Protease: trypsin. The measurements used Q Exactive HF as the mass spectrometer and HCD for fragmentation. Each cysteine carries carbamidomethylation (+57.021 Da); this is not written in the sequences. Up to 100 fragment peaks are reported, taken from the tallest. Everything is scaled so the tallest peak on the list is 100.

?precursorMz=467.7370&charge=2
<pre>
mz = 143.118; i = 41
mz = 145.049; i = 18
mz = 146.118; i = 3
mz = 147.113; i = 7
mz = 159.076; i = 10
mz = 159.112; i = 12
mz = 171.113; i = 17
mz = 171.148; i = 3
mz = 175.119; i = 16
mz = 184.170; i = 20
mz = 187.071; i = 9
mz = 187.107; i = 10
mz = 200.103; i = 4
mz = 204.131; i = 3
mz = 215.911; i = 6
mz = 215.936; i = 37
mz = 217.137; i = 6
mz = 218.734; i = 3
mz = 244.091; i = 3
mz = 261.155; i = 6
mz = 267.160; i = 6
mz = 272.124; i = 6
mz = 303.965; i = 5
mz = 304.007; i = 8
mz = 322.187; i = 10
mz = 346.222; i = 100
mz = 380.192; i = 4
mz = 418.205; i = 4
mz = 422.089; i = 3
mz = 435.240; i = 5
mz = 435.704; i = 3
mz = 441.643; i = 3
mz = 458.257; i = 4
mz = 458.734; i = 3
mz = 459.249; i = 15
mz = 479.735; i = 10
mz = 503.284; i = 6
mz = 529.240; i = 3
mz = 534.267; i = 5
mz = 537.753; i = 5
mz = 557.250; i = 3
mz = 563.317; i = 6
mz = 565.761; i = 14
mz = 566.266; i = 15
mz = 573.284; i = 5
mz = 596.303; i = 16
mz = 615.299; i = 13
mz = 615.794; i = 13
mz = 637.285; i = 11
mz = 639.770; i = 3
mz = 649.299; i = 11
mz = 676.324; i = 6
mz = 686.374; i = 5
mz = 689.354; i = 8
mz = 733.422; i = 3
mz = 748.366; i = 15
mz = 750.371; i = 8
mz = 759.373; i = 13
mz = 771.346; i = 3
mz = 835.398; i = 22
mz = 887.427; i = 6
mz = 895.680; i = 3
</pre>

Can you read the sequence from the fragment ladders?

Precursor m/z = 467.7370, charge = 2+, neutral mass = 933.459 Da.

y series, C-terminal residue first, counted from water plus a proton (19.018):
y1 147.113: +128.095 = K
y2 261.155: +114.042 = N
y4 534.267: +273.112 = perhaps C(+57.02) + L/I, or S + W (order unknown)
y5 649.299: +115.032 = D
y6 748.366: +99.067 = V
y7 835.398: +87.032 = S
Final y -> MH+: 99.07 = V

Sequence with mass gaps: VSVD[gap 273.112]NK.

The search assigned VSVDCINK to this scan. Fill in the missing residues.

C(+57.02)I weighs 273.115, for the gap of 273.112.
The whole peptide comes to 933.459 Da, against 933.459 measured.

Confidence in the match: 99%
What each peak is:
147.113,y1+
261.155,y2+
534.267,y4+
649.299,y5+
748.366,y6+
835.398,y7+
418.205,y7++
187.107,b2+
159.112,a2+
458.734,precursor-H2O++